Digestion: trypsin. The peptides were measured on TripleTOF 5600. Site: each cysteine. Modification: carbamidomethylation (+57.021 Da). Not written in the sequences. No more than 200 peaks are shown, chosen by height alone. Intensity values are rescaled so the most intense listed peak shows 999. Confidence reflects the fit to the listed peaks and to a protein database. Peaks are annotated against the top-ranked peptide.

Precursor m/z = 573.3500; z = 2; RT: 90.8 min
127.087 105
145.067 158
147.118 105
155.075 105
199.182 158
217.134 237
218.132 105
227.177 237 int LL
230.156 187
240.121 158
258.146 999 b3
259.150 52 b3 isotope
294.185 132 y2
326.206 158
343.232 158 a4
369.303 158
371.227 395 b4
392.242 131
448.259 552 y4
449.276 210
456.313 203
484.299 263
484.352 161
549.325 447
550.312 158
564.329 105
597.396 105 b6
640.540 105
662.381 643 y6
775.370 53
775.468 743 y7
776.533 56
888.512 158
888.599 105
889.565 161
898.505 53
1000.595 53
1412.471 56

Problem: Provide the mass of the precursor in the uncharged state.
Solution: With 1.00728 as the proton mass, (m/z − 1.00728) × 2 = 1144.685 Da.

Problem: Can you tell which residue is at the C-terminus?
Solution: K (lysine).

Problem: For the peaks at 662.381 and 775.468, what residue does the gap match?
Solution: Gap: 113.087 | Match: leucine or isoleucine (L/I) | Residue mass: 113.084

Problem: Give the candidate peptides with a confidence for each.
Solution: SGLLLITGPFK [very high, 99%]

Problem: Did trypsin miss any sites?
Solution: Count: 0.